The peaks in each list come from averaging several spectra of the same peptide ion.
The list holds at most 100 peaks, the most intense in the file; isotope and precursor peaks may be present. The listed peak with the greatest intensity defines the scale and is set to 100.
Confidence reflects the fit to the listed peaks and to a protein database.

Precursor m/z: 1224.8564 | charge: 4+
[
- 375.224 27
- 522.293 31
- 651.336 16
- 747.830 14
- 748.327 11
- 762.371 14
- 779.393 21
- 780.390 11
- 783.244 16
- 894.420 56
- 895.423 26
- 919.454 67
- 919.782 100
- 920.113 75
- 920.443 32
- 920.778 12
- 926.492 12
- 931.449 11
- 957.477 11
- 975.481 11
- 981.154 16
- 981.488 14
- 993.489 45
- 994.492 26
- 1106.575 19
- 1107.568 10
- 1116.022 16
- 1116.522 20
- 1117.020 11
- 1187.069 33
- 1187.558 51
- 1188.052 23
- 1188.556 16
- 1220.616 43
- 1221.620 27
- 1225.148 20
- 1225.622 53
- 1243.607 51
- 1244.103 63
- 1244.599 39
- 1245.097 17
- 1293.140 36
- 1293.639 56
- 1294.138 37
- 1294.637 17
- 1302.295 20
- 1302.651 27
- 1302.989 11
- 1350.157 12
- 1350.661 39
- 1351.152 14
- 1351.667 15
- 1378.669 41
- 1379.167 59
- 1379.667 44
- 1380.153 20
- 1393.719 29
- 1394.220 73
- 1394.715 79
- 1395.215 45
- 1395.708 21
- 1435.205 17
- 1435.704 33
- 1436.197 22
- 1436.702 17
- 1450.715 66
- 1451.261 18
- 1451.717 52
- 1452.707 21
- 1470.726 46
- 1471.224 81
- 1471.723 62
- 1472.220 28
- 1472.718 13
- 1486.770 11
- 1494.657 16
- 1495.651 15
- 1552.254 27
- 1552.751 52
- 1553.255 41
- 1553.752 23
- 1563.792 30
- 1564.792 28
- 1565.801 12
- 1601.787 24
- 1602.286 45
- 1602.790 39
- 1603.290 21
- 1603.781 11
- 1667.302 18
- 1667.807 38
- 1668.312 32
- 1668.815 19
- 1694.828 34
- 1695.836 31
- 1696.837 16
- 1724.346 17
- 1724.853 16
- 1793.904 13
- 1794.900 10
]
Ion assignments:
375.22  y3
522.29  y4
651.34  y5
747.83  b13^2+
748.33  b13^2+ isotope
762.37  y6-NH3
779.39  y6
780.39  y6 isotope
894.42  y7
895.42  y7 isotope
919.45  b26^3+
919.78  b26^3+ isotope
920.11  b26^3+ 2nd isotope
920.44  b26^3+ 3rd isotope
993.49  y8
994.49  y8 isotope
1106.58  y9
1107.57  y9 isotope
1116.02  b20^2+
1116.52  b20^2+ isotope
1117.02  b20^2+ 2nd isotope
1187.07  b22^2+
1187.56  b22^2+ isotope
1188.05  b22^2+ 2nd isotope
1188.56  b22^2+ 3rd isotope
1220.62  y10
1221.62  y10 isotope
1243.61  b23^2+
1244.10  b23^2+ isotope
1244.60  b23^2+ 2nd isotope
1245.10  b23^2+ 3rd isotope
1293.14  b24^2+
1293.64  b24^2+ isotope
1294.14  b24^2+ 2nd isotope
1294.64  b24^2+ 3rd isotope
1350.16  b25^2+
1378.67  b26^2+
1379.17  b26^2+ isotope
1379.67  b26^2+ 2nd isotope
1380.15  b26^2+ 3rd isotope
1435.21  b27^2+
1435.70  b27^2+ isotope
1436.20  b27^2+ 2nd isotope
1436.70  b27^2+ 3rd isotope
1450.72  y12
1451.72  y12 isotope
1452.71  y12 2nd isotope
1470.73  b28^2+
1471.22  b28^2+ isotope
1471.72  b28^2+ 2nd isotope
1472.22  b28^2+ 3rd isotope
1494.66  b13
1495.65  b13 isotope
1552.25  b29^2+
1552.75  b29^2+ isotope
1553.26  b29^2+ 2nd isotope
1553.75  b29^2+ 3rd isotope
1563.79  y13
1564.79  y13 isotope
1565.80  y13 2nd isotope
1601.79  b30^2+
1602.29  b30^2+ isotope
1602.79  b30^2+ 2nd isotope
1603.29  b30^2+ 3rd isotope
1667.30  b31^2+
1667.81  b31^2+ isotope
1668.31  b31^2+ 2nd isotope
1668.82  b31^2+ 3rd isotope
1694.83  y14
1695.84  y14 isotope
1696.84  y14 2nd isotope
1793.90  y15
1794.90  y15 isotope
Hits: {"YTDTGAGREDEWIPIRPGTDAALVNGLAYVMITENLVDQEFLDK": "99%"}
Monoisotopic mass: 4895.3964 Da

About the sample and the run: The sample was obtained from Escherichia coli. The experiment used HCD for fragmentation.